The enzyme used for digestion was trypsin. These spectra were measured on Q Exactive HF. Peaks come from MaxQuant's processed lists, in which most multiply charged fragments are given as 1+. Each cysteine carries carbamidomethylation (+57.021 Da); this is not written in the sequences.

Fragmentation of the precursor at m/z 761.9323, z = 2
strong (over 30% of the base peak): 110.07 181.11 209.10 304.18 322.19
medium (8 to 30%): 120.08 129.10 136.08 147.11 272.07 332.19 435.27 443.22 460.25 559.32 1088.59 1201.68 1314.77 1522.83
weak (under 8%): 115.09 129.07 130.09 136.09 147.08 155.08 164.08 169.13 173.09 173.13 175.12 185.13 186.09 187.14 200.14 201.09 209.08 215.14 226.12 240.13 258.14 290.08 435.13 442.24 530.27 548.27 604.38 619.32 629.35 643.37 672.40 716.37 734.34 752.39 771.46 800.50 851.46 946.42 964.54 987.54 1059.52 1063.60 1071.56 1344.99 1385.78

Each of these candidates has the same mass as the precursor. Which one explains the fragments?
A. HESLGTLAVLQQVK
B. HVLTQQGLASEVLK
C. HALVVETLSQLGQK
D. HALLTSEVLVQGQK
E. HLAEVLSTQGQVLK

D, sequence HALLTSEVLVQGQK. Matches among the b and y ions: 2 for A, 2 for B, 7 for C, 18 for D and 6 for E.

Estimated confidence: high
What each peak is:
  110.07 immonium H
  129.10 y1-H2O
  130.09 y1-NH3
  147.11 y1
  181.11 a2
  185.13 int. AL
  186.09 int. QG
  187.14 int. LT-CO
  209.10 b2
  215.14 int. LT
  258.14 y2-NH3
  304.18 b3-H2O
  322.19 b3
  332.19 y3
  435.27 b4
  442.24 y8-NH3++
  443.22 y4-NH3
  460.25 y4
  559.32 y5
  672.40 y6
  752.39 b7
  771.46 y7
  851.46 b8
  964.54 b9
  987.54 y9
  1063.60 b10
  1071.56 y10-NH3
  1088.59 y10
  1201.68 y11
  1314.77 y12
  1385.78 y13